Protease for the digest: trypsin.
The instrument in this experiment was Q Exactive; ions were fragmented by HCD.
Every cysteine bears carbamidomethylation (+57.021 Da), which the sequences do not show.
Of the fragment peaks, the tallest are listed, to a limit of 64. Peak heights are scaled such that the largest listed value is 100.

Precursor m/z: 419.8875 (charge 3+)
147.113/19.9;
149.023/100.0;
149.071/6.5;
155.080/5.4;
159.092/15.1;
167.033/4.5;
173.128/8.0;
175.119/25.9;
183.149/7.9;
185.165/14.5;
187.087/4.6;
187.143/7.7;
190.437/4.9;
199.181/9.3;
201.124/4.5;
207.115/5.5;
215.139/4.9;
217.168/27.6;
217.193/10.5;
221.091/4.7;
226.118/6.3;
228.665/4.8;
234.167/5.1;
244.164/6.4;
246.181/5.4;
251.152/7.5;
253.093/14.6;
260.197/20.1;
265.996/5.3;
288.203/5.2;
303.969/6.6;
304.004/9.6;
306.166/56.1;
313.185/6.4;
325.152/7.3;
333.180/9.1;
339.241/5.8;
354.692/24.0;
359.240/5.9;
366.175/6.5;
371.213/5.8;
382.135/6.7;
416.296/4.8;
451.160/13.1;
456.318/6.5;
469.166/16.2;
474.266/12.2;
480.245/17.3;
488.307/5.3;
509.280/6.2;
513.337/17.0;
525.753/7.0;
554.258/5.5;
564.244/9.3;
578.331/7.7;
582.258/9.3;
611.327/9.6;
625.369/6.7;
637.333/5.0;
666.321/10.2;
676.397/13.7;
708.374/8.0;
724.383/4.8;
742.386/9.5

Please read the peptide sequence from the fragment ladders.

The precursor sits at m/z 419.8875 with charge 3+, so the neutral mass is 1256.641 Da.

The y ladder begins at 19.018 (water plus a proton) and is read from the C-terminus:
y1 147.113: +128.095 = K
y2 246.181: +99.068 = V
y4 456.318: +210.137 = perhaps L/I + P (order unknown)
y5 513.337: +57.019 = G
y6 676.397: +163.060 = Y
The gap from the last y ion to the whole peptide (MH+) is 581.25, which corresponds to unidentified residues

Reading the b ions from the N-terminus, with a proton (1.007) as the start:
b2 253.093: +252.086 = perhaps D + H (order unknown)
b3 382.135: +129.042 = E
b4 469.166: +87.031 = S
b5 582.258: +113.092 = L/I

Partial sequence: [252.086]ESLYG[210.137]VK. L = Leu or Ile.

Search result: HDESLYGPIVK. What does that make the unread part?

252.086 Da is HD, whose residues add up to 252.086.
210.137 Da is PI, whose residues add up to 210.137.
Peptide mass: 1256.640 Da (calculated).

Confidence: high
Fragment matches:
mz,ion
147.113,y1
513.337,y5
469.166,b4
253.093,b2
676.397,y6
451.160,b4-18
564.244,b5-18
582.258,b5
382.135,b3
456.318,y4
554.258,a5
246.181,y2
228.665,y4^2